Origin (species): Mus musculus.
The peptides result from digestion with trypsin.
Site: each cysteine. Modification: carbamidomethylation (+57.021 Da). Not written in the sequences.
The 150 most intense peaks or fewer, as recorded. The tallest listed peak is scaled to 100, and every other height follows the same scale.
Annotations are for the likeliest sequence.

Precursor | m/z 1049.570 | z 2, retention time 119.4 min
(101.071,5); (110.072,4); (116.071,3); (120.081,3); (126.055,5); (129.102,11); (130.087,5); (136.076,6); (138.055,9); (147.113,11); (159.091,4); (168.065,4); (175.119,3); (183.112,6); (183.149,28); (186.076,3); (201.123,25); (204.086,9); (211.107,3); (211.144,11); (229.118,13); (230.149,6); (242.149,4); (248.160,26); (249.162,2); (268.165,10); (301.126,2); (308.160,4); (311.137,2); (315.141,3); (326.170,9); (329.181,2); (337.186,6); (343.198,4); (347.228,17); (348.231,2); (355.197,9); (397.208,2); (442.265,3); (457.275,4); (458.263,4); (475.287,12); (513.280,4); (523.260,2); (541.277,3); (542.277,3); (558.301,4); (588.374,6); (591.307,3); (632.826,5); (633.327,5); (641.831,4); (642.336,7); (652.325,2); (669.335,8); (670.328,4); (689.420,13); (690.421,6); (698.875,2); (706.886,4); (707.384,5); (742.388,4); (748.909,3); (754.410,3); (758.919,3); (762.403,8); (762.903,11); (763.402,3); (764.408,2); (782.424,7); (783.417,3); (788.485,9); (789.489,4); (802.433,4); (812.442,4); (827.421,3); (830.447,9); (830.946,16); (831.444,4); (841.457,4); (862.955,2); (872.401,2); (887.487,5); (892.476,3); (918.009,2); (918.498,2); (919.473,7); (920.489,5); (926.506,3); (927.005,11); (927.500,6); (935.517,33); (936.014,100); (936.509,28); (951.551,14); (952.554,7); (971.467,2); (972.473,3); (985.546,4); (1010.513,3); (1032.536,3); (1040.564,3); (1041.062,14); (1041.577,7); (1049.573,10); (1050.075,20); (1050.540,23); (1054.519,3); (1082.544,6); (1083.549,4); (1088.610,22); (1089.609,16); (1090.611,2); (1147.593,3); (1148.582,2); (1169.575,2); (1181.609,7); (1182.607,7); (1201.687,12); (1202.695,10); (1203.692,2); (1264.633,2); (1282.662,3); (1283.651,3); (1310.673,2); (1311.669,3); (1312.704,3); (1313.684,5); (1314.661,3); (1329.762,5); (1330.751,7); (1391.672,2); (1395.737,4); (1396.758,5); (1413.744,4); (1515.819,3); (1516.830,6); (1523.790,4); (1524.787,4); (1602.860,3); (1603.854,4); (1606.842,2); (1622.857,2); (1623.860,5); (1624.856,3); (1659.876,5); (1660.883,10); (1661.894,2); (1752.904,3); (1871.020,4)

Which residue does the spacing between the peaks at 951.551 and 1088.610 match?
For a gap of 137.059, the match is histidine (H), with residue mass 137.059.

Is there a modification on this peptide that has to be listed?
No, none.

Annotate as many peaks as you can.
ion	m/z
y1 +K	147.113
y2 +T	248.160
y3 +V	347.228
y4 +Q	475.287
y5 +L	588.374
y6 +T	689.420
y7 +V	788.485
y8 +Y	951.551
y9 +H	1088.610
y10 +L	1201.687
y11 +Q	1329.762
y12 +W	1515.819
y13 +S	1602.860
y14 +G	1659.876
y14^2	830.447
y16^2 +PI	935.517
b2 +EV	229.118
b3 +P	326.170
b10	1147.593
b14	1623.860
y1-18	129.102
y1-17	130.087
y2-18	230.149
y4-18	457.275
y4-17	458.263
y16-18^2	926.506
y16-17^2	927.005
b2-18	211.107
b3-18	308.160
b14-17	1606.842
a2	201.123
prec-18^2	1040.564
prec-17^2	1041.062
prec^2	1049.573
int. PI-28	183.149
int. PI	211.144
int. QL	242.149
int. PIG	268.165
int. QVT	329.181
int. TLQ	343.198
int. PIGS	355.197
int. VTLQ	442.265
int. LHYV	513.280
int. PIGSW	541.277
int. PIGSWQ	669.335
imm. Q	101.071
imm. H	110.072
imm. Y	136.076
imm. W	159.091
y2 isotope	249.162
y3 isotope	348.231
y6 isotope	690.421
y7 isotope	789.489
y14^2 isotope	830.946
y14^2 2nd isotope	831.444
y16-17^2 isotope	927.500
y8 isotope	952.554
prec^2 isotope	1050.075
y9 isotope	1089.609
y9 2nd isotope	1090.611
y10 isotope	1202.695
y10 2nd isotope	1203.692
y13 isotope	1603.854
b14 isotope	1624.856

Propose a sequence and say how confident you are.
EVPIGSWQLHYVTLQVTK
Reliability: 99%

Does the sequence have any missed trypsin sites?
Missed cleavages: none.

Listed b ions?
b2, b3, b10 and b14.

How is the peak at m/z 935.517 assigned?
Ion y16^2 is the peak at m/z 935.517: the last 16 residues (PIGSWQLHYVTLQVTK), charge 2+.

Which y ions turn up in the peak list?
y1, y2, y3, y4, y5, y6, y7, y8, y9, y10, y11, y12, y13, y14 and y16.